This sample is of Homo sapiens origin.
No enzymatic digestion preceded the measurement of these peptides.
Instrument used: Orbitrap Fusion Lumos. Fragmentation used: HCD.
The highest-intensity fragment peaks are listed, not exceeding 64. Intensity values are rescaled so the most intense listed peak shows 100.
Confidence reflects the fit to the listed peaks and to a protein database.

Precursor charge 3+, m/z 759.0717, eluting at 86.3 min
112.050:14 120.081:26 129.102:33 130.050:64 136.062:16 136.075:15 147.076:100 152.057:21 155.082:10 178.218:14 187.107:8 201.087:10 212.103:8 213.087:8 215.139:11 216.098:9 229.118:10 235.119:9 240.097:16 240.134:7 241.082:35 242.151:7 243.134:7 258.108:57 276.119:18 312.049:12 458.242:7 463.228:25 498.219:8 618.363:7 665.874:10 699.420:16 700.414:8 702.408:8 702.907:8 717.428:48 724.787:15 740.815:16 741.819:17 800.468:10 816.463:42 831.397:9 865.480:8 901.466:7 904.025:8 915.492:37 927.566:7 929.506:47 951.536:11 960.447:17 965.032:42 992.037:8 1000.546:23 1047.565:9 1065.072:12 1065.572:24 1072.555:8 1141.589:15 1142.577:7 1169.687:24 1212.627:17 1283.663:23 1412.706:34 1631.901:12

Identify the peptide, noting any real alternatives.
KIQFTVPLLEPHLDPEAAEQ (prob. 99%)

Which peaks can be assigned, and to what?
120.081 -> imm. F, 130.050 -> y(1)-NH3, 147.076 -> y(1), 201.087 -> EA internal, 213.087 -> DP internal, 215.139 -> LE-CO internal, 229.118 -> LD internal, 235.119 -> PH internal, 242.151 -> IQ internal, 243.134 -> LE internal, 258.108 -> y(2)-H2O, 276.119 -> y(2), 463.228 -> PHLD internal, 498.219 -> PEAAE internal, 618.363 -> b(5), 699.420 -> b(6)-H2O, 700.414 -> b(6)-NH3, 702.408 -> b(12)++, 702.907 -> b(12)++ M+1, 717.428 -> b(6), 816.463 -> b(14)++, 927.566 -> b(8), 929.506 -> b(16)++, 965.032 -> b(17)++, 992.037 -> b(18)-NH3++, 1000.546 -> b(18)++, 1065.072 -> b(19)++, 1065.572 -> b(19)++ M+1, 1169.687 -> b(10), 1631.901 -> b(14)

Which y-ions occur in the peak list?
y1 and y2.